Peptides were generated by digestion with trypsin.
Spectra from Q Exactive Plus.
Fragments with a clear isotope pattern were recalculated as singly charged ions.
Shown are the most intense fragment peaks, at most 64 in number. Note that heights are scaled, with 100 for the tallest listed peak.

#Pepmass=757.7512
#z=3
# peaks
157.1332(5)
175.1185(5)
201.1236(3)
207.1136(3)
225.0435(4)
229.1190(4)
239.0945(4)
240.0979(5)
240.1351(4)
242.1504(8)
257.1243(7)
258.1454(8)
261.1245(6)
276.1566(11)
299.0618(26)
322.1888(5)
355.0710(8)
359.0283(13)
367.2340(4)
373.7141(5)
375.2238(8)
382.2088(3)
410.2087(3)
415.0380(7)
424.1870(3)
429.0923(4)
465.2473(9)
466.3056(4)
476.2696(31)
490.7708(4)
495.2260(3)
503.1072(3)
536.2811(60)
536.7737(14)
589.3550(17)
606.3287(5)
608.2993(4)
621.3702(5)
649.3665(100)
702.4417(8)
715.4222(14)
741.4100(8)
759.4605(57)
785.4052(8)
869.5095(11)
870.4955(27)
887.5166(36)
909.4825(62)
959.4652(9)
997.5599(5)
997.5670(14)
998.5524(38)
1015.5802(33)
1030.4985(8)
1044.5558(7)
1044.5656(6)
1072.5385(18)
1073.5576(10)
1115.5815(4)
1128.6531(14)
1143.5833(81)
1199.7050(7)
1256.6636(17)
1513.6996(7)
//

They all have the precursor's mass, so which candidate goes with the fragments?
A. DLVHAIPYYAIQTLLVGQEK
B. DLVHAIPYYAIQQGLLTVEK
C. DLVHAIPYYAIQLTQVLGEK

The answer is B, DLVHAIPYYAIQQGLLTVEK. Per candidate, the matched b and y ions number 16 for A, 22 for B and 16 for C.

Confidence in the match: confident, 99%
Annotated peaks: 201.1236 [a2], 229.1190 [b2], 242.1504 [internal IQ], 257.1243 [internal QQ], 258.1454 [y2-H2O], 261.1245 [internal PY], 276.1566 [y2], 322.1888 [internal HAI], 373.7141 [b7 2+], 375.2238 [y3], 424.1870 [internal PYY], 465.2473 [b4], 476.2696 [y4], 495.2260 [internal PYYA], 536.2811 [b5], 536.7737 [b9 2+], 589.3550 [y5], 621.3702 [a6], 649.3665 [b6], 702.4417 [y6], 759.4605 [y7], 785.4052 [b14 2+], 869.5095 [y8-H2O], 870.4955 [y8-NH3], 887.5166 [y8], 909.4825 [b8], 997.5670 [y9-H2O], 998.5524 [b18 2+], 1015.5802 [y9], 1044.5558 [a9], 1072.5385 [b9], 1115.5815 [a10], 1128.6531 [y10], 1143.5833 [b10], 1199.7050 [y11], 1256.6636 [b11]